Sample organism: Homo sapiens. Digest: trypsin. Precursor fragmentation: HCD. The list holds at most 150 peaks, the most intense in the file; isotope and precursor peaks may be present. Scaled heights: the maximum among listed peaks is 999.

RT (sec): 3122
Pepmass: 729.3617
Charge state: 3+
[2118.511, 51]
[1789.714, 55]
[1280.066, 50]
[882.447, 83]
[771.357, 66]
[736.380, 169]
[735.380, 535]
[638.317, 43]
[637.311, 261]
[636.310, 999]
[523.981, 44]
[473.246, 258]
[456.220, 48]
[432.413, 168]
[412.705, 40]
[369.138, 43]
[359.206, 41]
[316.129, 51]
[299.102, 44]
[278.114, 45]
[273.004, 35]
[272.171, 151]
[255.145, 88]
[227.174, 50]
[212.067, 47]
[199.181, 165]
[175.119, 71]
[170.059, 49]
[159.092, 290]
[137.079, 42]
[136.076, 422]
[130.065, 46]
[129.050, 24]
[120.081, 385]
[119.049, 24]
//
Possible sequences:
1) LLWEQELYNNFVYNSPR isolated at M+1	0.90
Intensity explained: 84%
Source protein: Actin nucleation-promoting factor WASL (WASL, O00401)
Position in protein: 88-104
Protein's organism: Homo sapiens
Observed mass: 2185.063 Da (M+1 peak)
Residues the ladder does not order: W3-N10
Ion assignments:
120.081  imm F
136.076  imm Y
137.079  imm Y 13C
159.092  imm W
175.119  y1
199.181  a2
227.174  b2
255.145  y2-NH3
272.171  y2
278.114  int YN
316.129  int WE
359.206  y3
456.220  y4-NH3
473.246  y4
636.310  y5
637.311  y5 13C
638.317  y5 13C2
735.380  y6
736.380  y6 13C
882.447  y7